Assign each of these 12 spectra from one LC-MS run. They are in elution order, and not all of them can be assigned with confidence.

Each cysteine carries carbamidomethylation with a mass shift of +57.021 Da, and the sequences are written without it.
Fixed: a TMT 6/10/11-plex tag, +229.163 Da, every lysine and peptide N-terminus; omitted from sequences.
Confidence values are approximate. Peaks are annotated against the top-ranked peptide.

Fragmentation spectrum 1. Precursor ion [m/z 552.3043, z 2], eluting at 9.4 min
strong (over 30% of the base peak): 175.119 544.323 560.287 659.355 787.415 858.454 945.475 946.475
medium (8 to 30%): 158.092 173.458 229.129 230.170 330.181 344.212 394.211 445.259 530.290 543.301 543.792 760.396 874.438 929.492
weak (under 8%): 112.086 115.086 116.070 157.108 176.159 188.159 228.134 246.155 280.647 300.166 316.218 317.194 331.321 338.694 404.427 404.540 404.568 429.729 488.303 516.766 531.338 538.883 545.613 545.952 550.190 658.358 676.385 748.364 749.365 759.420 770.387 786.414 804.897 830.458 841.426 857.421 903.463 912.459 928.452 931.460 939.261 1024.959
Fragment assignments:
m/z 112.086: imm R-NH3
m/z 157.108: y1-H2O
m/z 158.092: y1-NH3
m/z 175.119: y1
m/z 228.134: internal-VQ
m/z 229.129: y2-NH3
m/z 230.170: cleaved tag
m/z 246.155: y2
m/z 300.166: y3-NH3
m/z 316.218: a1
m/z 317.194: y3
m/z 330.181: y6++
m/z 344.212: b1
m/z 445.259: b2
m/z 543.301: p-H2O++
m/z 543.792: p-NH3++
m/z 544.323: y5
m/z 560.287: b3
m/z 659.355: b4
m/z 759.420: a5
m/z 760.396: y7
m/z 770.387: b5-NH3
m/z 787.415: b5
m/z 830.458: a6
m/z 841.426: b6-NH3
m/z 858.454: b6
m/z 912.459: b7-NH3
m/z 929.492: b7
What it could be:
#1 NTDVQAAR, very high, 99%
Modified residues: only the fixed ones
Theoretical neutral mass: 1102.5934 Da

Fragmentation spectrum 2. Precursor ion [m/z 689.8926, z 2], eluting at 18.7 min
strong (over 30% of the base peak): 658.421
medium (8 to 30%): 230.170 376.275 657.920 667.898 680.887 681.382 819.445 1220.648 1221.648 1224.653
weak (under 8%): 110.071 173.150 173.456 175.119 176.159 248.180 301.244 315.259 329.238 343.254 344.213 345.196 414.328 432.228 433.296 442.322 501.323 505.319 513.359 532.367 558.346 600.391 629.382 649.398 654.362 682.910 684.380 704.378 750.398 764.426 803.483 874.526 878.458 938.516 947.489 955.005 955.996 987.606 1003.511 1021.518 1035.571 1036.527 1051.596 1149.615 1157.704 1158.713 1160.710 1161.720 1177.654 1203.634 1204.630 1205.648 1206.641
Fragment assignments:
m/z 230.170: cleaved tag
m/z 315.259: a1
m/z 343.254: b1
m/z 376.275: y1
m/z 501.323: b3
m/z 505.319: y2
m/z 558.346: b4
m/z 629.382: b5
m/z 680.887: p-H2O++
m/z 681.382: p-NH3++
m/z 750.398: y4
m/z 878.458: y6
m/z 1003.511: b8
m/z 1036.527: y8
What it could be:
#1 LGTGANMEK, high, 90%
Modified residues: only the fixed ones
Theoretical neutral mass: 1377.7692 Da

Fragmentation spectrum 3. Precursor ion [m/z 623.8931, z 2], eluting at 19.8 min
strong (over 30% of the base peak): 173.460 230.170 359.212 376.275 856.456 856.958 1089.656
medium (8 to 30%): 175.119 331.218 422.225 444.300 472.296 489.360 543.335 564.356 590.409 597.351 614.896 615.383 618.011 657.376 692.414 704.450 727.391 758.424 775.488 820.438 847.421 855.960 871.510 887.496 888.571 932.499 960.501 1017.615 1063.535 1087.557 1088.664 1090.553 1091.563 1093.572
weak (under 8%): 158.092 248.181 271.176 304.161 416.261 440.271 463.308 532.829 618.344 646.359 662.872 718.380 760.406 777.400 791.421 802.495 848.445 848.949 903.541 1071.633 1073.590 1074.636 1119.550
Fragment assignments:
m/z 230.170: cleaved tag
m/z 331.218: a1
m/z 359.212: b1
m/z 376.275: y1
m/z 444.300: a2
m/z 472.296: b2
m/z 489.360: y2
m/z 543.335: b3
m/z 590.409: y3
m/z 615.383: p-NH3++
m/z 657.376: b4
m/z 704.450: y4
m/z 758.424: b5
m/z 775.488: y5
m/z 871.510: b6
m/z 888.571: y6
What it could be:
#1 ELANTIK, very high, 99%
Modified residues: only the fixed ones
Theoretical neutral mass: 1245.7698 Da
Probable co-eluting peptide: EVSTNTAMIQTSK/3 at m/z 623.35, with y2 463.308, y3 564.356, b4 646.359, y4 692.414, b5 760.406, b8 1063.535

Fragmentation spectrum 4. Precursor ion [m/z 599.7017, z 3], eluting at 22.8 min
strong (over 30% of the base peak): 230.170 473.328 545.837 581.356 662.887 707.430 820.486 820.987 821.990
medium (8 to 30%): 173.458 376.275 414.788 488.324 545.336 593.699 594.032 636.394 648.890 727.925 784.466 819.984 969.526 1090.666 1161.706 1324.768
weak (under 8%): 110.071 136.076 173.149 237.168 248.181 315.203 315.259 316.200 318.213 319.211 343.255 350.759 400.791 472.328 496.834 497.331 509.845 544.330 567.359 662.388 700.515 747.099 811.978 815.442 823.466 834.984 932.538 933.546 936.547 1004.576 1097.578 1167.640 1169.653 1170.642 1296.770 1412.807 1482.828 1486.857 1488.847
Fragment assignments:
m/z 136.076: imm Y
m/z 230.170: cleaved tag
m/z 237.168: y2++
m/z 315.259: a1
m/z 343.255: b1
m/z 350.759: b2++
m/z 376.275: y1
m/z 414.788: b3++
m/z 473.328: y2
m/z 488.324: b4++
m/z 545.837: b5++
m/z 581.356: b6++
m/z 593.699: p-H2O+++
m/z 594.032: p-NH3+++
m/z 636.394: y3
m/z 662.887: b7++
m/z 700.515: b2
m/z 707.430: y4
m/z 727.925: y8++
m/z 969.526: y6
m/z 1090.666: b5
m/z 1097.578: y7
m/z 1161.706: b6
m/z 1296.770: a7
m/z 1324.768: b7
What it could be:
#1 LKQFDAYPK, very high, 99%
Modified residues: only the fixed ones
Theoretical neutral mass: 1796.0805 Da

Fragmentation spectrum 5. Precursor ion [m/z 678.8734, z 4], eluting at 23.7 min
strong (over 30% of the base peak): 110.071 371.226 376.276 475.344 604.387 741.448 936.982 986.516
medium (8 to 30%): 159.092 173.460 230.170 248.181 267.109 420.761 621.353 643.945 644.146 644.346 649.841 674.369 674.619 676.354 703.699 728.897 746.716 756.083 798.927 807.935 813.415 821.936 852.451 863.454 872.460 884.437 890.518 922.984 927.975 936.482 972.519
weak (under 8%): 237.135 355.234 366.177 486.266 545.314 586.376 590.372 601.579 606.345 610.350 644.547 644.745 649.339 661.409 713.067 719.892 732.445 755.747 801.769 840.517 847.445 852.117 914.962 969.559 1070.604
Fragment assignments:
m/z 110.071: imm H
m/z 159.092: imm W
m/z 230.170: cleaved tag
m/z 237.135: internal-VH
m/z 267.109: internal-HE
m/z 366.177: internal-EVH
m/z 371.226: y4++
m/z 376.276: y1
m/z 420.761: y5++
m/z 475.344: y2
m/z 586.376: y3-H2O
m/z 604.387: y3
m/z 606.345: b3
m/z 610.350: y11+++
m/z 621.353: b6++
m/z 674.369: p-H2O++++
m/z 674.619: p-NH3++++
m/z 703.699: b13+++
m/z 719.892: b8-H2O++
m/z 728.897: b8++
m/z 741.448: y4
m/z 746.716: b14+++
m/z 821.936: b9++
m/z 840.517: y5
m/z 863.454: b10-H2O++
m/z 872.460: b10++
m/z 884.437: b5
m/z 927.975: b11-H2O++
m/z 936.982: b11++
m/z 969.559: y6
m/z 986.516: b12++
m/z 1070.604: y7
What it could be:
#1 FTQYDKNTWTEVHEVK, very high, 99%
Modified residues: only the fixed ones
Theoretical neutral mass: 2711.4528 Da

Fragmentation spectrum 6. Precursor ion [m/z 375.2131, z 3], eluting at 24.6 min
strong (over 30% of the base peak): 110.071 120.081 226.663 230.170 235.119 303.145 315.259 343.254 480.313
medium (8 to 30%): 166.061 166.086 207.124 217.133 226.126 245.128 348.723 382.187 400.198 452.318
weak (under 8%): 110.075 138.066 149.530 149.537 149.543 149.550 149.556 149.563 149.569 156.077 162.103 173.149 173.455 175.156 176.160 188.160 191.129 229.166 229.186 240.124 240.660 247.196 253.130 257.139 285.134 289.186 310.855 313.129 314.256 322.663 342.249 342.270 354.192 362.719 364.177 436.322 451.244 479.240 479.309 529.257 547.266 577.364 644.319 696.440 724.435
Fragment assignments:
m/z 110.071: imm H
m/z 230.170: cleaved tag
m/z 240.660: b2++
m/z 289.186: b3++
m/z 315.259: a1
m/z 322.663: y6++
m/z 343.254: b1
m/z 452.318: a2
m/z 480.313: b2
m/z 547.266: y5
m/z 577.364: b3
m/z 644.319: y6
What it could be:
#1 IHPGM[Oxidation]APR, moderate, 75%

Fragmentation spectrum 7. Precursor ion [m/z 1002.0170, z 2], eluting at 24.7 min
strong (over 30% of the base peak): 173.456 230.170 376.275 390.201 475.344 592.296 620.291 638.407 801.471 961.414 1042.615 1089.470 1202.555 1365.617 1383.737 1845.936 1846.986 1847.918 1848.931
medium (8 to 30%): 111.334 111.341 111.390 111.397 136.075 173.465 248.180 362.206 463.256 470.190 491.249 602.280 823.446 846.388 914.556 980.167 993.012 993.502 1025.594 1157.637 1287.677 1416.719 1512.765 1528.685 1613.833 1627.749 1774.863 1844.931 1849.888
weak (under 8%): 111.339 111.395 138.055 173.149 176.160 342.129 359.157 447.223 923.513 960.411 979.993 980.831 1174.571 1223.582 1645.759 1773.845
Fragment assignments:
m/z 136.075: imm Y
m/z 230.170: cleaved tag
m/z 342.129: internal-PED
m/z 362.206: a1
m/z 376.275: y1
m/z 390.201: b1
m/z 463.256: a2
m/z 470.190: internal-PEDQ
m/z 475.344: y2
m/z 491.249: b2
m/z 592.296: a3
m/z 602.280: b3-H2O
m/z 620.291: b3
m/z 638.407: y3
m/z 801.471: y4
m/z 846.388: b5
m/z 914.556: y5
m/z 961.414: b6
m/z 993.012: p-H2O++
m/z 993.502: p-NH3++
m/z 1025.594: y6-NH3
m/z 1042.615: y6
m/z 1089.470: b7
m/z 1157.637: y7
m/z 1202.555: b8
m/z 1365.617: b9
m/z 1383.737: y9
m/z 1512.765: y10
m/z 1528.685: b10
m/z 1613.833: y11
m/z 1627.749: b11
What it could be:
#1 CTEPEDQLYYVK, very high, 99%
Modified residues: only the fixed ones
Theoretical neutral mass: 2002.0123 Da

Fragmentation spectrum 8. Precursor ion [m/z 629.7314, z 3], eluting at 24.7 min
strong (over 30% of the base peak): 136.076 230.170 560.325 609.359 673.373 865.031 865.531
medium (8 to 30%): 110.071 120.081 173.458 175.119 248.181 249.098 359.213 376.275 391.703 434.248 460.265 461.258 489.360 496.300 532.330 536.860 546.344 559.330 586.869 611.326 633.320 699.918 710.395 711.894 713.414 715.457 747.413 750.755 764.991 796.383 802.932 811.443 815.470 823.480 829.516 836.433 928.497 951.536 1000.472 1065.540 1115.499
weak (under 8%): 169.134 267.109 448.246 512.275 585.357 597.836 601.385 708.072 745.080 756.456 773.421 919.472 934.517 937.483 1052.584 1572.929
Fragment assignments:
m/z 230.170: cleaved tag
m/z 359.213: b1
m/z 376.275: y1
m/z 489.360: y2
m/z 536.860: y5++
m/z 586.869: b6++
m/z 601.385: y6++
m/z 699.918: b8++
m/z 715.457: y4
m/z 756.456: b9++
m/z 764.991: y9++
m/z 815.470: b5
What it could be:
#1 ELTLEKPELK, high, 90%
Modified residues: only the fixed ones
Theoretical neutral mass: 1886.1697 Da

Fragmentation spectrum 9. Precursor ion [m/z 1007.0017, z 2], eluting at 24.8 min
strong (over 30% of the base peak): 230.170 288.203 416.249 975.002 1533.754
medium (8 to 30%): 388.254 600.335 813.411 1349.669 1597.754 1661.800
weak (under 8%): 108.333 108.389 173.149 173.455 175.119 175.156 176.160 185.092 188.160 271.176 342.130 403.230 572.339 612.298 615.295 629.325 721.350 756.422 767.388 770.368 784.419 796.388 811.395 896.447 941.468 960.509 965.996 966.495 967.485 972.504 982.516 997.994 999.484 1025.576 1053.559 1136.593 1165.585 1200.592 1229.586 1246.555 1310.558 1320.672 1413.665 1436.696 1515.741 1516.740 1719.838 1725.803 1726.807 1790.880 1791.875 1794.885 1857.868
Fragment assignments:
m/z 175.119: y1
m/z 230.170: cleaved tag
m/z 271.176: y2-NH3
m/z 288.203: y2
m/z 342.130: internal-PED
m/z 388.254: a1
m/z 403.230: y3
m/z 416.249: b1
m/z 572.339: a3
m/z 600.335: b3
m/z 612.298: y5-NH3
m/z 615.295: y11++
m/z 629.325: y5
m/z 756.422: a5
m/z 784.419: b5
m/z 796.388: y7-NH3
m/z 813.411: y7
m/z 896.447: y8-CH4SO
m/z 967.485: y9-CH4SO
m/z 975.002: p-CH4SO++
m/z 982.516: b7
m/z 997.994: p-H2O++
m/z 1053.559: b8
m/z 1136.593: b9-CH4SO
m/z 1165.585: y11-CH4SO
m/z 1200.592: b9
m/z 1229.586: y11
m/z 1320.672: b11-CH4SO
m/z 1349.669: y13-CH4SO
m/z 1413.665: y13
m/z 1436.696: y14-CH4SO
m/z 1533.754: y15-CH4SO
m/z 1597.754: y15
m/z 1661.800: b14-CH4SO
m/z 1725.803: b14
m/z 1726.807: b14 iso1
What it could be:
#1 WPSPSPTAM[Oxidation]PSPEDLR, very high, 99%
Modified residues: oxidation on M9
Theoretical neutral mass: 2011.9876 Da

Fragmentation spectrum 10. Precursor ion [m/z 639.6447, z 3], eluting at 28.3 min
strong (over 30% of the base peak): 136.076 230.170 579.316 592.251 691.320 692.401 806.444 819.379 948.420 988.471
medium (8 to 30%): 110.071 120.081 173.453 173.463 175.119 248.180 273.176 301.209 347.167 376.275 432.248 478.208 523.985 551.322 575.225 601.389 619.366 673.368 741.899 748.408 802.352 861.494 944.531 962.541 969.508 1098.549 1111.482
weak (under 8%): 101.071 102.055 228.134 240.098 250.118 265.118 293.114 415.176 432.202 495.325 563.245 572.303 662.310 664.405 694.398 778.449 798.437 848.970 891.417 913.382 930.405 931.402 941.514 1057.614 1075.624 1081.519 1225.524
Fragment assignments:
m/z 101.071: imm Q
m/z 102.055: imm E
m/z 120.081: imm F
m/z 136.076: imm Y
m/z 175.119: y1
m/z 228.134: internal-IN
m/z 230.170: cleaved tag
m/z 265.118: internal-YE-CO
m/z 293.114: internal-YE
m/z 301.209: b1
m/z 347.167: y3
m/z 432.248: b2
m/z 478.208: y4
m/z 551.322: a3
m/z 575.225: y5-NH3
m/z 579.316: b3
m/z 592.251: y5
m/z 664.405: a4
m/z 691.320: y6
m/z 692.401: b4
m/z 778.449: a5
m/z 802.352: y7-NH3
m/z 806.444: b5
m/z 819.379: y7
m/z 930.405: y8-H2O
m/z 931.402: y8-NH3
m/z 941.514: a6
m/z 948.420: y8
m/z 969.508: b6
m/z 1081.519: b7-NH3
m/z 1098.549: b7
m/z 1111.482: y9
m/z 1225.524: y10
What it could be:
#1 AMFINYEQVNMGDR, very high, 99%
Modified residues: only the fixed ones
Theoretical neutral mass: 1915.9123 Da

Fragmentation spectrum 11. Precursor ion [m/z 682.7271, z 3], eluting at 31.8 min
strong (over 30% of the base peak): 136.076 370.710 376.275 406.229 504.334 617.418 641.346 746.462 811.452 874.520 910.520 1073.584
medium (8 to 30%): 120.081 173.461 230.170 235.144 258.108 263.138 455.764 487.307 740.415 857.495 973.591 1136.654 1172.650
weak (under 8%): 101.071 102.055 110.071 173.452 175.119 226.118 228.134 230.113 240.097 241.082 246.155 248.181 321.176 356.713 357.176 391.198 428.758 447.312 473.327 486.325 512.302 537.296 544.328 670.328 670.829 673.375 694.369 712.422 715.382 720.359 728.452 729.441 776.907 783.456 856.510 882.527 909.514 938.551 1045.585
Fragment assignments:
m/z 101.071: imm Q
m/z 102.055: imm E
m/z 136.076: imm Y
m/z 226.118: internal-PQ
m/z 228.134: internal-VQ
m/z 230.113: internal-QE-CO
m/z 230.170: cleaved tag
m/z 235.144: internal-VY-CO
m/z 240.097: internal-QE-H2O
m/z 258.108: internal-QE
m/z 263.138: internal-VY
m/z 357.176: internal-QEV
m/z 376.275: y1
m/z 391.198: internal-YVQ
m/z 428.758: y5-H2O++
m/z 486.325: y2-H2O
m/z 504.334: y2
m/z 512.302: b3
m/z 617.418: y3
m/z 641.346: b4
m/z 712.422: a5
m/z 728.452: y4-H2O
m/z 729.441: y4-NH3
m/z 740.415: b5
m/z 746.462: y4
m/z 783.456: a6
m/z 811.452: b6
m/z 856.510: y5-H2O
m/z 857.495: y5-NH3
m/z 874.520: y5
m/z 882.527: a7
m/z 910.520: b7
m/z 973.591: y6
m/z 1045.585: a8
m/z 1073.584: b8
m/z 1136.654: y7
m/z 1172.650: b9
What it could be:
#1 GPQEVAVYVQELQK, very high, 99%
Modified residues: only the fixed ones
Theoretical neutral mass: 2045.1563 Da

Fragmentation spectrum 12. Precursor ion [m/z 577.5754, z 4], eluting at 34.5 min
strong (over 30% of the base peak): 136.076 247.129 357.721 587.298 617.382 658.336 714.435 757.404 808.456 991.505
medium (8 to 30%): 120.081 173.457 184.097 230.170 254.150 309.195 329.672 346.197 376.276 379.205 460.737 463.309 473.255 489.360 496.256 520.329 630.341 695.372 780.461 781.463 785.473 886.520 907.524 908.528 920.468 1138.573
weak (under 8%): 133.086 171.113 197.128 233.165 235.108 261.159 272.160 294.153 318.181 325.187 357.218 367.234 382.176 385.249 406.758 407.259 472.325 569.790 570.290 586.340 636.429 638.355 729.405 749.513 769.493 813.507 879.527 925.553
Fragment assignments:
m/z 120.081: imm F
m/z 136.076: imm Y
m/z 171.113: internal-AV
m/z 230.170: cleaved tag
m/z 233.165: internal-FL-CO
m/z 235.108: internal-YA
m/z 254.150: internal-GLT-H2O
m/z 261.159: internal-FL
m/z 272.160: internal-GLT
m/z 309.195: y4++
m/z 318.181: internal-FLG
m/z 357.721: y5++
m/z 376.276: y1
m/z 382.176: internal-YAF
m/z 463.309: y2
m/z 473.255: b2
m/z 520.329: y3
m/z 587.298: b3
m/z 617.382: y4
m/z 630.341: a4
m/z 658.336: b4
m/z 714.435: y5
m/z 729.405: a5
m/z 757.404: b5
m/z 785.473: y6
m/z 886.520: y7
m/z 920.468: b6
m/z 991.505: b7
m/z 1138.573: b8
What it could be:
#1 ENNAVYAFLGLTAPPGSK, very high, 99%
Modified residues: only the fixed ones
Theoretical neutral mass: 2306.2676 Da

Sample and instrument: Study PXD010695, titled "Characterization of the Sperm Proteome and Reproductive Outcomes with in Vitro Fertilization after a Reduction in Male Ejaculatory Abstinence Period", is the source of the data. In terms of species, the sample is from Homo sapiens. The study asks why semen from a short ejaculatory abstinence gives better sperm quality and IVF outcomes. Normal men gave a semen sample after 3–7 days of abstinence and a second one after 1–3 hours, and sperm proteomes and protein lysine modifications were compared between the two abstinence periods. The sample: material: sperm from semen; clinical group: normal. Digestion of the proteins employed trypsin. Fragmentation by HCD; spectra measured on Orbitrap Fusion.